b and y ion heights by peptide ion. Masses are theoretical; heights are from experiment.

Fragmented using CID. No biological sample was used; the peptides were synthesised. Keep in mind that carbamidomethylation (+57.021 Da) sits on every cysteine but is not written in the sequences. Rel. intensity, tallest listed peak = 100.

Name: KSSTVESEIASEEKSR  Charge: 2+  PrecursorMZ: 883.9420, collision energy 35
262.15  4 <y_2>; 303.17  2 <b_3>; 390.25  15 <y_3>; 404.21  3 <b_4>; 424.70  1 <b_8++>; 460.25  1 <y_8++>; 481.25  1 <b_9++>; 503.28  11 <b_5>; 519.29  21 <y_4>; 560.28  1 <b_11++>;
568.28  4 <y_10++>; 632.33  19 <b_6>; 648.33  15 <y_5>; 682.34  5 <y_12++>; 689.32  1 <b_13++>; 719.36  8 <b_7>; 732.86  4 <y_13++>; 735.36  54 <y_6>; 753.37  2 <b_14++>; 776.38  37 <y_14++>;
796.89  4 <b_15++>; 806.40  85 <y_7>; 819.89  68 <y_15++>; 848.40  25 <b_8>; 919.48  60 <y_8>; 961.48  25 <b_9>; 1032.52  22 <b_10>; 1048.53  31 <y_9>; 1119.55  6 <b_11>; 1135.56  100 <y_10>;
1248.60  13 <b_12>; 1264.60  82 <y_11>; 1363.67  25 <y_12>; 1377.64  13 <b_13>; 1464.72  11 <y_13>; 1505.73  6 <b_14>; 1551.75  9 <y_14>; 1592.77  3 <b_15>; 1638.78  12 <y_15>

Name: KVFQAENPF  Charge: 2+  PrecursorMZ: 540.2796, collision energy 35
166.09  2 <y_1>; 228.17  1 <b_2>; 252.15  1 <b_4++>; 263.14  91 <y_2>; 352.19  1 <b_6++>; 375.24  7 <b_3>; 377.18  29 <y_3>; 409.21  3 <b_7++>; 457.74  17 <b_8++>; 503.30  15 <b_4>;
506.22  6 <y_4>; 574.33  9 <b_5>; 577.26  13 <y_5>; 703.38  36 <b_6>; 705.32  8 <y_6>; 817.42  100 <b_7>; 852.39  4 <y_7>; 914.47  2 <b_8>; 951.46  1 <y_8>

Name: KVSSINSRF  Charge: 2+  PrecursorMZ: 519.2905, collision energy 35
166.09  1 <y_1>; 228.17  7 <b_2>; 258.16  1 <b_5++>; 262.13  1 <y_4++>; 315.18  2 <b_6++>; 315.20  2 <b_3>; 318.68  1 <y_5++>; 322.19  1 <y_2>; 358.70  1 <b_7++>; 362.19  1 <y_6++>;
402.23  2 <b_4>; 405.71  1 <y_7++>; 409.22  5 <y_3>; 436.75  19 <b_8++>; 455.24  1 <y_8++>; 515.32  1 <b_5>; 523.26  5 <y_4>; 629.36  1 <b_6>; 636.35  12 <y_5>; 716.39  1 <b_7>;
723.38  15 <y_6>; 810.41  100 <y_7>; 872.49  1 <b_8>; 909.48  42 <y_8>

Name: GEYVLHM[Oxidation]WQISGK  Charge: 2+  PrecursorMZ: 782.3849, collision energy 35
291.17  25 <y_3>; 350.13  25 <b_3>; 350.18  25 <b_6++>; 404.25  18 <y_4>; 423.69  1 <b_7++>; 433.22  6 <y_7++>; 449.20  18 <b_4>; 501.74  10 <y_8++>; 516.73  4 <b_8++>; 532.31  11 <y_5>;
558.29  18 <y_9++>; 562.29  12 <b_5>; 580.76  3 <b_9++>; 607.82  15 <y_10++>; 637.31  3 <b_10++>; 680.82  6 <b_11++>; 689.35  67 <y_11++>; 699.35  36 <b_6>; 709.33  3 <b_12++>; 718.39  38 <y_6>;
753.87  5 <y_12++>; 846.38  21 <b_7>; 865.42  44 <y_7>; 1002.48  100 <y_8>; 1032.46  15 <b_8>; 1115.57  49 <y_9>; 1160.52  27 <b_9>; 1214.64  8 <y_10>; 1273.60  41 <b_10>; 1360.64  13 <b_11>;
1377.70  2 <y_11>; 1417.66  6 <b_12>

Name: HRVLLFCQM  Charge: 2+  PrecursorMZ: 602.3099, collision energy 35
278.12  12 <y_2>; 294.17  13 <b_2>; 310.21  1 <b_5++>; 383.74  7 <b_6++>; 393.24  6 <b_3>; 438.15  27 <y_3>; 463.76  19 <b_7++>; 506.32  35 <b_4>; 527.78  100 <b_8++>; 585.22  26 <y_4>;
619.40  53 <b_5>; 698.30  14 <y_5>; 766.47  57 <b_6>; 811.38  5 <y_6>; 910.45  12 <y_7>; 926.50  22 <b_7>; 1054.56  4 <b_8>; 1066.55  4 <y_8>

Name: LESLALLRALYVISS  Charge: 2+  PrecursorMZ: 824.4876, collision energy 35
306.17  11 <y_3>; 405.23  10 <y_4>; 454.76  2 <y_8++>; 484.30  2 <b_9++>; 511.31  1 <y_9++>; 540.84  5 <b_10++>; 568.30  32 <y_5>; 603.37  2 <y_11++>; 622.37  42 <b_11++>; 627.37  7 <b_6>;
671.91  100 <b_12++>; 681.38  2 <y_6>; 703.42  3 <y_13++>; 728.45  64 <b_13++>; 740.46  6 <b_7>; 752.42  10 <y_7>; 767.95  49 <y_14++>; 771.97  88 <b_14++>; 896.56  7 <b_8>; 908.52  2 <y_8>;
967.59  7 <b_9>; 1021.60  3 <y_9>; 1080.68  97 <b_10>; 1134.69  2 <y_10>; 1205.73  5 <y_11>; 1243.74  28 <b_11>; 1342.81  42 <b_12>; 1405.84  3 <y_13>; 1455.89  5 <b_13>

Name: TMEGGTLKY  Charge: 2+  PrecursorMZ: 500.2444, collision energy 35
182.08  31 <y_1>; 233.10  28 <b_2>; 291.17  1 <y_5++>; 310.18  13 <y_2>; 362.14  11 <b_3>; 384.20  2 <y_7++>; 409.71  24 <b_8++>; 419.16  3 <b_4>; 423.26  5 <y_3>; 449.72  3 <y_8++>;
476.18  3 <b_5>; 524.31  1 <y_4>; 577.23  4 <b_6>; 581.33  5 <y_5>; 638.35  35 <y_6>; 690.31  24 <b_7>; 767.39  100 <y_7>; 818.41  69 <b_8>; 898.43  1 <y_8>

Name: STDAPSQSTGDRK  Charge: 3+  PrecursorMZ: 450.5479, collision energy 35
147.11  1 <y_1>; 152.11  1 <y_2++>; 189.09  10 <b_2>; 238.13  1 <y_4++>; 303.21  8 <y_2>; 304.11  3 <b_3>; 332.17  2 <y_6++>; 375.15  4 <b_4>; 396.20  2 <y_7++>; 418.24  4 <y_3>;
475.26  2 <y_4>; 488.25  20 <y_9++>; 523.76  13 <y_10++>; 559.24  1 <b_6>; 576.31  2 <y_5>; 581.28  100 <y_11++>; 602.27  5 <b_12++>; 631.80  3 <y_12++>; 663.34  2 <y_6>; 687.29  1 <b_7>;
774.33  1 <b_8>; 791.40  1 <y_7>; 875.37  1 <b_9>; 932.40  1 <b_10>; 1047.42  1 <b_11>